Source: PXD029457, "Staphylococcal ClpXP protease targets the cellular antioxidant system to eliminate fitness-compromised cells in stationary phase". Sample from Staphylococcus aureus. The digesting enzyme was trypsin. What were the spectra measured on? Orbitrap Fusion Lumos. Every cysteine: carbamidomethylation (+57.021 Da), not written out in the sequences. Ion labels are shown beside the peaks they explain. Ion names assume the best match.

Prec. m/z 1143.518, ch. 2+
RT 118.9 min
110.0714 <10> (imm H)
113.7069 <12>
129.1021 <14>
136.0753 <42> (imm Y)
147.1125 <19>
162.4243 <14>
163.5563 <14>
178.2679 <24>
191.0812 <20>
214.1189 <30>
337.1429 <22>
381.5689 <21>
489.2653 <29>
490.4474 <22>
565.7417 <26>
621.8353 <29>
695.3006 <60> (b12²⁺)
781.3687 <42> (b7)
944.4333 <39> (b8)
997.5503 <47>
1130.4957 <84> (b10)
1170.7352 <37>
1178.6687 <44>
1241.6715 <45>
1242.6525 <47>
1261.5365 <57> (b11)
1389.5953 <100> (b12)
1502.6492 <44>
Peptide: MVHNGIEYADMQLIAESYAM (90%)
Modifications: none
Share of listed intensity explained: 44%
Bonds covered: 5 of 19
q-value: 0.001
Cleavage: one end was not made by the enzyme